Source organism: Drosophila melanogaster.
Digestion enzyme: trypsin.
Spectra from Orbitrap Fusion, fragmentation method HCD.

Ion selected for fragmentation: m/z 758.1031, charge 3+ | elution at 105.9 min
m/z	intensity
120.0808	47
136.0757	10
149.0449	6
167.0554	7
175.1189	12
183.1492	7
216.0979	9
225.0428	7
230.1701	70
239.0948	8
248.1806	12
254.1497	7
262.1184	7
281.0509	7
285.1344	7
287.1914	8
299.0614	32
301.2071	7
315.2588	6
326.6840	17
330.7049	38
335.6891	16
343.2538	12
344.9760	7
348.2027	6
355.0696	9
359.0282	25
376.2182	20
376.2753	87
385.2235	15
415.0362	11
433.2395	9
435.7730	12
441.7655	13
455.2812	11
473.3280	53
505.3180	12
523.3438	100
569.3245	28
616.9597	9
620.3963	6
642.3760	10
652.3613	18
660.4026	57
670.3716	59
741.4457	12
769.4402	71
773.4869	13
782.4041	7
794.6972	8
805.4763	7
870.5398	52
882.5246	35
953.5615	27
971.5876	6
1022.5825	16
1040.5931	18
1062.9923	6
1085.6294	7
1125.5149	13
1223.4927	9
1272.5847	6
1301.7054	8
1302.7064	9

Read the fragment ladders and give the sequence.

The 3+ precursor ion, m/z 758.1031, has neutral mass 2271.287 Da.

We read the y series from the C-terminus, starting from water plus a proton (19.018):
y1 376.2753: +357.2575 = K(+229.16)
y2 523.3438: +147.0685 = F
y3 660.4026: +137.0588 = H
y4 773.4869: +113.0843 = L/I
y5 870.5398: +97.0529 = P
y6 971.5876: +101.0478 = T
y7 1085.6294: +114.0418 = N
Spacing between the final y ion and MH+: 1186.67 = a gap (residues unknown)

b ladder, starting at 1.007 for a proton, read from the N-terminus:
b1 287.1914: +286.1841 = G with the terminal +229.16
b3 455.2812: +168.0898 = tentatively A + P, order unknown
b4 569.3245: +114.0433 = N
b5 670.3716: +101.0471 = T
b6 769.4402: +99.0686 = V
b7 882.5246: +113.0844 = L/I
b8 953.5615: +71.0369 = A
b9 1040.5931: +87.0316 = S
b11 1301.7054: +261.1123 = tentatively F + N, order unknown

Given the precursor mass, the b ion at 1040.5931 and the y ion at 1085.6294 break bonds that are 147.08 apart: F

Reading, N- to C-terminus: (+229.16)-G[168.0898]NTVLASFNTPLHFK(+229.16) (unresolved stretches are given as masses). L = Leu or Ile.

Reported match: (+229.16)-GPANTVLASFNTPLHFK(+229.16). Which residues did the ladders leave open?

PA accounts for the 168.0898 gap (calc. 168.090).
Total: 2271.278 Da calculated, 2271.287 Da from the precursor.

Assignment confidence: confident, 99%
Explained peaks:
| m/z | ion |
|---|---|
| 120.0808 | immonium F |
| 216.0979 | int(NT) |
| 230.1701 | intact tag |
| 262.1184 | int(FN) |
| 285.1344 | int(HF) |
| 287.1914 | b1 |
| 330.7049 | y3 2+ |
| 348.2027 | int(PLH) |
| 376.2753 | y1 |
| 435.7730 | y5 2+ |
| 455.2812 | b3 |
| 523.3438 | y2 |
| 569.3245 | b4 |
| 642.3760 | a5 |
| 652.3613 | b5-H2O |
| 660.4026 | y3 |
| 670.3716 | b5 |
| 741.4457 | a6 |
| 769.4402 | b6 |
| 773.4869 | y4 |
| 870.5398 | y5 |
| 882.5246 | b7 |
| 953.5615 | b8 |
| 971.5876 | y6 |
| 1022.5825 | b9-H2O |
| 1040.5931 | b9 |
| 1085.6294 | y7 |
| 1301.7054 | b11 |
| 1302.7064 | y9-NH3 |